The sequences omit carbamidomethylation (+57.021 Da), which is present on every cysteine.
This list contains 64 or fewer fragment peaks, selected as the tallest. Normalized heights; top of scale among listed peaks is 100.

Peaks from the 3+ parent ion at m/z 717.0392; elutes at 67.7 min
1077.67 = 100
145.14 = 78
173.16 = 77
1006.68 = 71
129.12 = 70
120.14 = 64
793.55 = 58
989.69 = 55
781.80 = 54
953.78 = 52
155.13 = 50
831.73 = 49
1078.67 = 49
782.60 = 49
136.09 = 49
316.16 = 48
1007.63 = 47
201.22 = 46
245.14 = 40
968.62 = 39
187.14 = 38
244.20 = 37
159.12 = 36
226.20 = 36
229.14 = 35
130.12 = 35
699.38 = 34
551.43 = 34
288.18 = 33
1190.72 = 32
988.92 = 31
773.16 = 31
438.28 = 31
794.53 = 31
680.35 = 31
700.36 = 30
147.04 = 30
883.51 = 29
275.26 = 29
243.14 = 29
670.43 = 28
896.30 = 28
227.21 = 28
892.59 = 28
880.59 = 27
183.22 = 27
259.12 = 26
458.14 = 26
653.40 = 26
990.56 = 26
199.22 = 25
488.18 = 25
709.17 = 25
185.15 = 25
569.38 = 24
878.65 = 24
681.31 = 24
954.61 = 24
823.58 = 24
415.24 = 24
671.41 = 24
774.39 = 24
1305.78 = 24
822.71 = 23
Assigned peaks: 147.04 (y1 +K) | 275.26 (y2 +K) | 438.28 (y3 +Y) | 551.43 (y4 +L) | 680.35 (y5 +E) | 793.55 (y6 +L) | 892.59 (y7 +V) | 1006.68 (y8 +N) | 1077.67 (y9 +A) | 1190.72 (y10 +L) | 781.80 (y13 2+ +EEN) | 831.73 (y14 2+ +V) | 896.30 (y15 2+ +E) | 953.78 (y16 2+ +D) | 988.92 (y17 2+ +A) | 173.16 (b2 +AT) | 244.20 (b3 +A) | 488.18 (b5 +DE) | 129.12 (y1-H2O) | 822.71 (y14-H2O 2+) | 155.13 (b2-H2O) | 226.20 (b3-H2O) | 569.38 (b6-H2O) | 145.14 (a2) | 136.09 (imm. Y) | 794.53 (y6 M+1) | 1007.63 (y8 M+1) | 1078.67 (y9 M+1)
Best candidate: ATADEVEENLANVLELYKK 99%
Monoisotopic mass: 2148.0950 Da
Precursor error: +0.3 ppm
Protein: Uncharacterized protein (A0A913YW04)
Location: 84-102
Taxon: Exaiptasia diaphana
Neutral mass: 2148.096 Da
Residues the ladder does not order: A1-T2, E7-N9

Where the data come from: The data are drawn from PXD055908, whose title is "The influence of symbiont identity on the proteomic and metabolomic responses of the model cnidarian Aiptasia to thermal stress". Organism(s): Exaiptasia diaphana. Cleaved with trypsin. Peptides were fragmented with HCD and the spectra were recorded on Orbitrap Fusion Lumos. Fragment masses are of low resolution, good to about 0.5 m/z.